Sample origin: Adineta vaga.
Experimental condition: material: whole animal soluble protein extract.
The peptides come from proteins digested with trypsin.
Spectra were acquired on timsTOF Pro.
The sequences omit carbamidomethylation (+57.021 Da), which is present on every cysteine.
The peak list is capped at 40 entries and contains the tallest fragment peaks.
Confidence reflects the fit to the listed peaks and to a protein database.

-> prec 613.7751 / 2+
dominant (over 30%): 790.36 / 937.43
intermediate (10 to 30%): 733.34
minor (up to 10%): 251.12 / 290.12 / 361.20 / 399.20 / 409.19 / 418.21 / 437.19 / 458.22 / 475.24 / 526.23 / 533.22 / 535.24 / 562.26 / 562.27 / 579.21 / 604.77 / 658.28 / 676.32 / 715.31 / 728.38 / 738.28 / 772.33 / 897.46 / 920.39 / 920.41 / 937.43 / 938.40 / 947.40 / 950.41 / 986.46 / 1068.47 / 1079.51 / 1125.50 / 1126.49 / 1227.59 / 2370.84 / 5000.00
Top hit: TGMFGGNSNWR
Confidence in the match: almost certain
PTMs: none
Molecular formula: C52H75N17O16S
Theoretical neutral mass: 1225.5298 Da
Share of listed intensity explained: 79%
Bond coverage: 9 of 10
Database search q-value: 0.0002
Neutral mass: 1225.536 Da
Peak labels: 290.12 is b3 | 361.20 is y2 | 409.19 is a4 | 437.19 is b4 | 458.22 is y3-NH3 | 475.24 is y3 | 526.23 is y9-NH3 2+ | 533.22 is b6-H2O | 562.27 is y4 | 604.77 is precursor-H2O 2+ | 676.32 is y5 | 733.34 is y6 | 790.36 is y7 | 920.39 is y8-NH3 | 937.43 is y8 | 1068.47 is y9 | 1125.50 is y10 | 1126.49 is y10 M+1